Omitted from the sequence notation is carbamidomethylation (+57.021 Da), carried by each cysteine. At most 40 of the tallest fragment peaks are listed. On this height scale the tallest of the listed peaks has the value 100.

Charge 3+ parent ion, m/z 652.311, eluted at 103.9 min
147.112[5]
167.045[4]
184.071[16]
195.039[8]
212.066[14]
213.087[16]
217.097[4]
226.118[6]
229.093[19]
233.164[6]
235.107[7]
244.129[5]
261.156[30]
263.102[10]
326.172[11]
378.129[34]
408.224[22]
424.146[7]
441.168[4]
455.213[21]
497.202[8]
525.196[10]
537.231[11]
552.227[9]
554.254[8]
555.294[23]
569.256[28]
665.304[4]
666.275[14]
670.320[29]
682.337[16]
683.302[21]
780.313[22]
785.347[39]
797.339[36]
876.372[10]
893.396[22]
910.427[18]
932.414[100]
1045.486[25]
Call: NNPDLENLLFDDFFNK, 0.99
Bonds covered: 13 of 15 | Taxon: Sordaria macrospora | Order not shown by the fragments: P3-D4
Ions assigned: y_1 (147.112) | b_2-NH3 (212.066) | int PD (213.087) | b_2 (229.093) | int FD-CO (235.107) | y_2-NH3 (244.129) | y_2 (261.156) | int FD (263.102) | int PDL (326.172) | int FDD (378.129) | y_3 (408.224) | b_4-NH3 (424.146) | b_4 (441.168) | int PDLE (455.213) | int FDDF (525.196) | b_5-NH3 (537.231) | b_5 (554.254) | y_4 (555.294) | int PDLEN (569.256) | b_6-NH3 (666.275) | y_5 (670.320) | int PDLENL (682.337) | b_6 (683.302) | b_7-NH3 (780.313) | y_6 (785.347) | b_7 (797.339) | b_8-NH3 (893.396) | b_8 (910.427) | y_7 (932.414) | y_8 (1045.486)

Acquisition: Origin (species): Sordaria macrospora. Sample conditions: strain: R19027 (wild type); genotype: wild type; genome: PRJNA391581; material: mycelium; time: 7 days; medium: BMM liquid medium; method: trypsin digestion, pH 8. Digested with trypsin.